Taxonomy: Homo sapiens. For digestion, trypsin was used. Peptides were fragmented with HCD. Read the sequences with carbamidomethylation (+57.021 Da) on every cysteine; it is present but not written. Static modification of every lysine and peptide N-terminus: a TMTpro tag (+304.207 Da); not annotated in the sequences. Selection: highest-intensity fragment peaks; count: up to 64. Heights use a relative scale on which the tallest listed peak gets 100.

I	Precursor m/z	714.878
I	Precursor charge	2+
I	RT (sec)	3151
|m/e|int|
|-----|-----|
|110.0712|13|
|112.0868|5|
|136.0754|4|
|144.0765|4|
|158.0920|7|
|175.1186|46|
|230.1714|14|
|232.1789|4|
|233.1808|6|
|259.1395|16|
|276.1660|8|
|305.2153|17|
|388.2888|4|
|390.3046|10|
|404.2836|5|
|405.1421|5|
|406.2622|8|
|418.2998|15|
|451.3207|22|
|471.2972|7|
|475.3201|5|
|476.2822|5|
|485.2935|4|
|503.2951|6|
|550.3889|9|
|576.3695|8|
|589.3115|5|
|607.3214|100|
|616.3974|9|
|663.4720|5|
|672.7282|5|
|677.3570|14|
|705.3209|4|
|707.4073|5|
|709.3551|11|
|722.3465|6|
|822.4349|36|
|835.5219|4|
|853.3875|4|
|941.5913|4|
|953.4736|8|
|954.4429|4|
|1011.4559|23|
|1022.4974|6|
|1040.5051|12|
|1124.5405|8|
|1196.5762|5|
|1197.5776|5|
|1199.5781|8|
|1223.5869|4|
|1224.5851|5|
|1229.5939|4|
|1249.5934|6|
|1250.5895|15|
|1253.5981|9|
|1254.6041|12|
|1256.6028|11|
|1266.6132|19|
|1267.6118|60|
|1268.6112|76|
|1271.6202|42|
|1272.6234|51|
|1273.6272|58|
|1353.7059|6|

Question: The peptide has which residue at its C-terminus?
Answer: Arginine (R)

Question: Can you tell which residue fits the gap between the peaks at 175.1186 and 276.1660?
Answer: Difference 101.0474, in line with threonine (T) (residue mass 101.0477).

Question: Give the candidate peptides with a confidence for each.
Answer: LGTMDMSITR
Probability correct: 0.99

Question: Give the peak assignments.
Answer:
607.3214	y_5
175.1186	y_1
822.4349	b_5
1011.4559	y_9
305.2153	intact tag
259.1395	y_2-NH3
418.2998	b_1
1040.5051	b_7
390.3046	a_1
276.1660	y_2
576.3695	b_3
953.4736	b_6
158.0920	y_1-NH3
1022.4974	b_7-H2O
722.3465	y_6
476.2822	y_4
589.3115	y_5-H2O
707.4073	b_4
112.0868	Imm-R-NH3
405.1421	int(GTMD)
475.3201	b_2
853.3875	y_7
954.4429	y_8
705.3209	y_6-NH3